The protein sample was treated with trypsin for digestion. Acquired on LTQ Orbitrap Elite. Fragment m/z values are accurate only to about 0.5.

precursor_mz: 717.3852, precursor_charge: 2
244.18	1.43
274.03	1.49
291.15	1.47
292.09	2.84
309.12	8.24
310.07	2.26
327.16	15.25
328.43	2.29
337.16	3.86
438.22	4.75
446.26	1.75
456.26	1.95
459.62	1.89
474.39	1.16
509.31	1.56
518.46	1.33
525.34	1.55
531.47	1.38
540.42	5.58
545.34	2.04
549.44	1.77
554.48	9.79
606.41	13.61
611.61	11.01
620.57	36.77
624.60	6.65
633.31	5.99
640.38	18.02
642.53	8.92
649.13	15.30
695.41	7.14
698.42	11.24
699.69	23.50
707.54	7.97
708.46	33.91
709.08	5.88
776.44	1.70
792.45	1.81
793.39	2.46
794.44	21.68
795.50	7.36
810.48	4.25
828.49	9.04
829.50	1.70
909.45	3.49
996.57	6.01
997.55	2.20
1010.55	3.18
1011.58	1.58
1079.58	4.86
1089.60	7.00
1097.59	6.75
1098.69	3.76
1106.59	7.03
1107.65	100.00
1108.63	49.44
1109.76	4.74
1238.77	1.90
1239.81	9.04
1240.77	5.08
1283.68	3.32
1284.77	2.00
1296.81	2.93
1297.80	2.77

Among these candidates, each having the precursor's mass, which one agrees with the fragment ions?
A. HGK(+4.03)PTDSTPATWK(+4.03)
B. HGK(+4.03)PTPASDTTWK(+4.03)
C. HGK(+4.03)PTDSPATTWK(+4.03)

Answer: A
b and y ions matched to peaks: 23 for A, 17 for B and 20 for C.

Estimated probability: 0.99
What each peak is: b3-H2O (309.12) | b3 (327.16) | y2 (337.16) | y3 (438.22) | y4 (509.31) | b5 (525.34) | y10-H2O²⁺ (545.34) | y10²⁺ (554.48) | y5 (606.41) | y11-H2O²⁺ (611.61) | y11²⁺ (620.57) | b6 (640.38) | b12²⁺ (642.53) | y12²⁺ (649.13) | y6 (707.54) | prec-H2O²⁺ (708.46) | y7-H2O (776.44) | y7 (794.44) | y7 isotope (795.50) | b8-H2O (810.48) | b8 (828.49) | b8 isotope (829.50) | y8 (909.45) | b10 (996.57) | b10 isotope (997.55) | y9 (1010.55) | y9 isotope (1011.58) | b11-H2O (1079.58) | y10-H2O (1089.60) | b11 (1097.59) | b11 isotope (1098.69) | y10 (1107.65) | y10 isotope (1108.63) | y11 (1239.81) | y11 isotope (1240.77) | b12 (1283.68) | b12 isotope (1284.77) | y12 (1296.81) | y12 isotope (1297.80)